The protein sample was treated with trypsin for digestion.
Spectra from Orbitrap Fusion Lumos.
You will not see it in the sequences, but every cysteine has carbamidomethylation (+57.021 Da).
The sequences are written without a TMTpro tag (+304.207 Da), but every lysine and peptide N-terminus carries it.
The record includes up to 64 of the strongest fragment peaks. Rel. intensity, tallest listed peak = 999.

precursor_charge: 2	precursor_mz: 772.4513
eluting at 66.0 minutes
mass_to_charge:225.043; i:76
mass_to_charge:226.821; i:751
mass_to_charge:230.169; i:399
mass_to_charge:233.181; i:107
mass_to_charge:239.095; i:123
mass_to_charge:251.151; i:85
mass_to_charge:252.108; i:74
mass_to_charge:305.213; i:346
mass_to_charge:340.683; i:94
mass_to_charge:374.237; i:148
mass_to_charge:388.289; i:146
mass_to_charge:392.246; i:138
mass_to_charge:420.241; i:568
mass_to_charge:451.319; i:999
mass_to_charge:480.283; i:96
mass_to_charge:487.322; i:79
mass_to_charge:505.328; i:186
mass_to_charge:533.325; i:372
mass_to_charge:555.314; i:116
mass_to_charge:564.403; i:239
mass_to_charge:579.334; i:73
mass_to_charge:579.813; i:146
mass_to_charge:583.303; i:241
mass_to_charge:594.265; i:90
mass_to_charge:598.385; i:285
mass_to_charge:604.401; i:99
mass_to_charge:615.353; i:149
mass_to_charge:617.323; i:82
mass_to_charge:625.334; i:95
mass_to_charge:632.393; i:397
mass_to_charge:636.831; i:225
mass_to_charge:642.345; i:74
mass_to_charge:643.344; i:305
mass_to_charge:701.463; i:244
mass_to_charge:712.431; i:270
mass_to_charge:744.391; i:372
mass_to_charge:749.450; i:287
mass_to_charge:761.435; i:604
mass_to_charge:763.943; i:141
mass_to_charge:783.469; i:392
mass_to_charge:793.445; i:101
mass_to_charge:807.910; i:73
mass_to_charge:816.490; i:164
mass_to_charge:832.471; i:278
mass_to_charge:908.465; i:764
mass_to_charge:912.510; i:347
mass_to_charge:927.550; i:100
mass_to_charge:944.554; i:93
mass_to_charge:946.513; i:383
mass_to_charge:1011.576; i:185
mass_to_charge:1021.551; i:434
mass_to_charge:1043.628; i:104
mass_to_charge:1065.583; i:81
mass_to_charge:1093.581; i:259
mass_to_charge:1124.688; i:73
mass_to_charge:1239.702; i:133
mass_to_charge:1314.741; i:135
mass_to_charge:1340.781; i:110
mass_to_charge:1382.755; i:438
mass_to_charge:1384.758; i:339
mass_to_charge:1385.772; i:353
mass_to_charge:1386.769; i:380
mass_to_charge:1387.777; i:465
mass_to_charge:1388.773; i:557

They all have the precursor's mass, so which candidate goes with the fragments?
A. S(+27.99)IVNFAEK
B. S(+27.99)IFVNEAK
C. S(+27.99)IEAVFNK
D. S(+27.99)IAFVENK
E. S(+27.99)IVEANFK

The answer is S(+27.99)IVEANFK, option E. Matched b and y ions per candidate: 7 for A, 5 for B, 7 for C, 5 for D and 13 for E.

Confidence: probable
Identified fragments: {"intact tag": 305.21, "a1+": 392.25, "b1+": 420.24, "y1+": 451.32, "a2+": 505.33, "b2+": 533.33, "y2+": 598.39, "a3+": 604.40, "b3+": 632.39, "y3+": 712.43, "b4+": 761.44, "precursor-NH3++": 763.94, "y4+": 783.47, "b5+": 832.47, "y5+": 912.51, "b6+": 946.51, "y6+": 1011.58, "a7+": 1065.58, "b7+": 1093.58}